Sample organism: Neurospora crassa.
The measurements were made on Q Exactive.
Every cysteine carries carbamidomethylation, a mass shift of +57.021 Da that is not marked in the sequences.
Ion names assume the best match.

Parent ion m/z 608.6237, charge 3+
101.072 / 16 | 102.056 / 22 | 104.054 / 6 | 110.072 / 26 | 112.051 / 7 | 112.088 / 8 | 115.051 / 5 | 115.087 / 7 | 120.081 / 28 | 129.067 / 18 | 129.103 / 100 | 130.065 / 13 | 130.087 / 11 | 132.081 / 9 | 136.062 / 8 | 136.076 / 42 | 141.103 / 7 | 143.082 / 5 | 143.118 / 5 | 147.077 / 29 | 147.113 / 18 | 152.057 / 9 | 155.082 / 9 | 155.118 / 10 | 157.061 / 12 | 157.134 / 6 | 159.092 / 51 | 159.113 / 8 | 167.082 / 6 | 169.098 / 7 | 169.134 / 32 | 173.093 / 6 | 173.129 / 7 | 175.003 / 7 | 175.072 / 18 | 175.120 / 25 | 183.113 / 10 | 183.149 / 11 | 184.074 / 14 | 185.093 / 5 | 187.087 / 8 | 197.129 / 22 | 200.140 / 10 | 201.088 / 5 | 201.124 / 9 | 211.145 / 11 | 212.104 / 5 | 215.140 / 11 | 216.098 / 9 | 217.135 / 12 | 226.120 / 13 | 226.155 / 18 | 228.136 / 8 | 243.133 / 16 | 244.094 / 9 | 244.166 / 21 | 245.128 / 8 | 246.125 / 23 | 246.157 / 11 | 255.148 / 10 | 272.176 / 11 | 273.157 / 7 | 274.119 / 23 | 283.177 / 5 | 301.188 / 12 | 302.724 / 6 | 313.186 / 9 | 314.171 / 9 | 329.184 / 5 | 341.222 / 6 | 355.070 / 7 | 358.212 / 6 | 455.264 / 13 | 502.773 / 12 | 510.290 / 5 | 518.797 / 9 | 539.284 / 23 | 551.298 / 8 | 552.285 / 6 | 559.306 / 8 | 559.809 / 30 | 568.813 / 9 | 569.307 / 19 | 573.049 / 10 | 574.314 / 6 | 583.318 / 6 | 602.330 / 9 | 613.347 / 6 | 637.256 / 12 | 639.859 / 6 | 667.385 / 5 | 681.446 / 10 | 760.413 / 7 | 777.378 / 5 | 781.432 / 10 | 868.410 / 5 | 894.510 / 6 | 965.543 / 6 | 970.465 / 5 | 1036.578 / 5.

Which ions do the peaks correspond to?
102.056: Imm-E, 129.103: y1-H2O, 130.087: y1-NH3, 147.077: a2, 147.113: y1, 157.061: b2-H2O, 159.092: Imm-W, 175.072: b2, 226.155: y2-H2O, 244.094: b3-H2O, 244.166: y2, 313.186: y3-H3PO4, 314.171: internal LEA, 518.797: y10-H3PO4++, 539.284: y5-H3PO4, 583.318: y11-H3PO4++, 637.256: y5, 639.859: y12-H3PO4++, 667.385: y6-H3PO4, 781.432: y7-H3PO4, 894.510: y8-H3PO4, 965.543: y9-H3PO4, 1036.578: y10-H3PO4

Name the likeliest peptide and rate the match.
SSSWLEAALNKPES[Phospho]PK
P(correct): 99%

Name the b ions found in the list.
b2.

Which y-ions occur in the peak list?
y1, y2 and y5.